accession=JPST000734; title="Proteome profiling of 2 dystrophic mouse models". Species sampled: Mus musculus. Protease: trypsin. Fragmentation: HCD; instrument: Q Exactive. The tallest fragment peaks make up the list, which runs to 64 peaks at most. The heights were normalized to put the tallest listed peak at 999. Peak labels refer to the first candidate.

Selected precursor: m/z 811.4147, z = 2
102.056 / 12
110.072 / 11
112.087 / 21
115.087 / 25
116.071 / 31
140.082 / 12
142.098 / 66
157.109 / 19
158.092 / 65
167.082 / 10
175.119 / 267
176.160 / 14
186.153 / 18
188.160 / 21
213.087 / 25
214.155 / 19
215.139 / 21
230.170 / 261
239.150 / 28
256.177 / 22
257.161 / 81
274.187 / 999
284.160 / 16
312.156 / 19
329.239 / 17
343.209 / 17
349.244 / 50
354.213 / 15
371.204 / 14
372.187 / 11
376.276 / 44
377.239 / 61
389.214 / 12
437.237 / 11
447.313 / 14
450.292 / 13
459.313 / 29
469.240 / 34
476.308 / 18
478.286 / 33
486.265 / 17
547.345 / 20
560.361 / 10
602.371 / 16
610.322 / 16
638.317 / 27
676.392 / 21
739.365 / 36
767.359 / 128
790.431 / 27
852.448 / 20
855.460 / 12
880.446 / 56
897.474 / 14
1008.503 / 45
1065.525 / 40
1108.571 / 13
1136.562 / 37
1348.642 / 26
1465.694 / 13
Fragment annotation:
y1 +R 175.119
y2 +V 274.187
y3 +N(deam) 389.214
y4 +P 486.265
b1 +(tmt)-F 377.239
b2 +T 478.286
b3 +C(cam) 638.317
b4 +E 767.359
b5 +I 880.446
b6 +Q 1008.503
b7 +G 1065.525
b8 +A 1136.562
b10 +PN(deam) 1348.642
y1-18 157.109
y1-17 158.092
y2-18 256.177
y2-17 257.161
y3-18 371.204
y3-17 372.187
y4-17 469.240
a1 349.244
a2 450.292
a3 610.322
a4 739.365
a5 852.448
a8 1108.571
internal PN(deam) 213.087
internal PN(deam)V 312.156
imm(E) 102.056
imm(R-17) 112.087
tag ion 230.170
Assignment: (tmt)-FTC(cam)EIQGAPN(deam)VR [99%]
Mods: a TMT 6/10/11-plex tag on the N-terminus, carbamidomethylation on C3 and deamidation on N10
Chemical formula: C67[13C]4H113N18[15N]O22S
Calculated mass: 1620.8133 Da
Precursor error: +1.0 ppm
Backbone bonds with an ion: 11 of 11
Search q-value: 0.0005
Source protein: Titin (Ttn, A2ASS6)
Order not fixed by the main ion series: none